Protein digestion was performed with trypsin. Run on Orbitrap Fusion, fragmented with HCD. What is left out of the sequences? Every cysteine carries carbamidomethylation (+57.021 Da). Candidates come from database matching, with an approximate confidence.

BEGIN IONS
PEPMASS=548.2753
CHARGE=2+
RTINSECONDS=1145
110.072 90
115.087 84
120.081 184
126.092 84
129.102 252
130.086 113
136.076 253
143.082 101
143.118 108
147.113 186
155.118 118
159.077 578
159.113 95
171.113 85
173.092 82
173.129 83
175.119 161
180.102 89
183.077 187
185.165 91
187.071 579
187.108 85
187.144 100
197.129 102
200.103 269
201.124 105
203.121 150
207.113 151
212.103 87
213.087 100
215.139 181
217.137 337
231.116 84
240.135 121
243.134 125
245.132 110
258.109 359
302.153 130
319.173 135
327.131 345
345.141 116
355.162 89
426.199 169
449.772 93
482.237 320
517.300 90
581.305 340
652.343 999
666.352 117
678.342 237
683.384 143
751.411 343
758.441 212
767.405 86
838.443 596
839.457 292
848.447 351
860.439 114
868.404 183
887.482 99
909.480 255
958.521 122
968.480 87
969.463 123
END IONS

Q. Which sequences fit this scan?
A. {"DAAATAIYGSR": "confident"}

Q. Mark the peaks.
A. 175.119 = y1; 319.173 = y3; 482.237 = y4; 666.352 = y6; 767.405 = y7; 838.443 = y8; 909.480 = y9; 187.071 = b2; 258.109 = b3; 159.077 = a2; 136.076 = imm. Y